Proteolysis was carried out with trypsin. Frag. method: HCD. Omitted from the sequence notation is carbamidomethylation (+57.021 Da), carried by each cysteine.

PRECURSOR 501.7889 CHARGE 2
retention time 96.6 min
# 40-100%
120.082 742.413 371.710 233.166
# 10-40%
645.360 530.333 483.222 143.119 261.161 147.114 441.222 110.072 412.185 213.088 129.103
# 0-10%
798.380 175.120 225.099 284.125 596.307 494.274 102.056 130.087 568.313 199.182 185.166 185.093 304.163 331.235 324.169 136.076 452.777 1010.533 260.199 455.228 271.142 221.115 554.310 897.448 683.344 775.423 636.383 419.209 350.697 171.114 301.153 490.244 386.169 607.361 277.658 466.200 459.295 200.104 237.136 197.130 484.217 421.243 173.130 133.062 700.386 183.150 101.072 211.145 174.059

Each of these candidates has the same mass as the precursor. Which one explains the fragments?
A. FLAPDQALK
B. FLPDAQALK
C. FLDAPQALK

Option B: FLPDAQALK. Matched b and y ions stand at 7 for A, 9 for B and 7 for C.

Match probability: 99%
Fragment matches: {"120.082": "immonium F", "742.413": "y7", "371.710": "y7^2", "233.166": "a2", "645.360": "y6", "530.333": "y5", "483.222": "int PDAQA", "261.161": "b2", "147.114": "y1", "412.185": "int PDAQ", "213.088": "int PD", "129.103": "y1-18", "284.125": "int PDA", "596.307": "int PDAQAL", "130.087": "y1-17", "185.093": "int PD-28", "331.235": "y3", "260.199": "y2", "455.228": "b4-18", "271.142": "int AQA", "386.169": "int DAQA", "459.295": "y4", "200.104": "int AQ", "183.150": "int LP-28", "101.072": "immonium Q", "211.145": "int LP"}